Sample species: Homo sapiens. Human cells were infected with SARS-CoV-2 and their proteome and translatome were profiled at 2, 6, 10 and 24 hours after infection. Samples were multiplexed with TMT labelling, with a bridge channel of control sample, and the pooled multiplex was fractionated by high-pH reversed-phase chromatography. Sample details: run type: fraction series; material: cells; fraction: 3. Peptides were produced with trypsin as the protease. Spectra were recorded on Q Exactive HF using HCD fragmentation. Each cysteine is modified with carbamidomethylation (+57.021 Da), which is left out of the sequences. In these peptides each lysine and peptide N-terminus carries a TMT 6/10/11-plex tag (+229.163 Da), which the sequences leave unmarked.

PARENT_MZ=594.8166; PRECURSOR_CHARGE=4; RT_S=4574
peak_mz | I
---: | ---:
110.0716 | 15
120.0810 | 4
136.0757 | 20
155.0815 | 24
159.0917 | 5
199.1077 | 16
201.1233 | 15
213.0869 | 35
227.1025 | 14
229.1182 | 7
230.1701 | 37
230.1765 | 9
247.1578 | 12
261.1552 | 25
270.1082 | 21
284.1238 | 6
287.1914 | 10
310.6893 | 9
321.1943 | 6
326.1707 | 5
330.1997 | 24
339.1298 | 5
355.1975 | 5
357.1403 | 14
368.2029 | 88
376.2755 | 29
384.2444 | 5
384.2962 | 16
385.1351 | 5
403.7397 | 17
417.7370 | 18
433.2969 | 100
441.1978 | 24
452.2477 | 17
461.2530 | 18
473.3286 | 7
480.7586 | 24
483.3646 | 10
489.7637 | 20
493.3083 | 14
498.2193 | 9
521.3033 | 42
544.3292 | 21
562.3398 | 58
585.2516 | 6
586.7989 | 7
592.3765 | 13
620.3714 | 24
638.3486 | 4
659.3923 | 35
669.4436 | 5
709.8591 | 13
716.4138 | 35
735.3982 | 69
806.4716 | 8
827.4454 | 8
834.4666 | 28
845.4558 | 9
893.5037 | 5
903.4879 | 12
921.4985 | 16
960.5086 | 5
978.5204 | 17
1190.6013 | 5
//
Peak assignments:
376.2755,y1 +K
433.2969,y2 +G
562.3398,y3 +E
659.3923,y4 +P
330.1997,y4++
716.4138,y5 +G
845.4558,y6 +E
287.1914,b1 +G
384.2444,b2 +P
521.3033,b3 +H
261.1552,b3++
620.3714,b4 +V
310.6893,b4++
735.3982,b5 +D
368.2029,b5++
834.4666,b6 +V
417.7370,b6++
921.4985,b7 +S
461.2530,b7++
978.5204,b8 +G
489.7637,b8++
1190.6013,b10 +PD
709.8591,b12++ +ID
544.3292,y3-H2O
321.1943,y4-H2O++
827.4454,y6-H2O
903.4879,b7-H2O
452.2477,b7-H2O++
960.5086,b8-H2O
480.7586,b8-H2O++
586.7989,b10-H2O++
493.3083,a3
592.3765,a4
806.4716,a6
893.5037,a7
155.0815,internal-GP
199.1077,internal-PE-CO
201.1233,internal-DI-CO
213.0869,internal-PD
227.1025,internal-PE
229.1182,internal-DI
270.1082,internal-GPD
284.1238,internal-EGP
326.1707,internal-PDI
357.1403,internal-SGPD
441.1978,internal-PDID
110.0716,H immonium
230.1701,whole tag
Possible sequences:
#1 GPHVDVSGPDIDIEGPEGK [near certain, 99%]
Modifications: only the fixed ones
Bonds covered: 16 of 18
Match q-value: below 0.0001
Protein match: Neuroblast differentiation-associated protein AHNAK (AHNAK, Q09666)
Position in protein: 2417-2435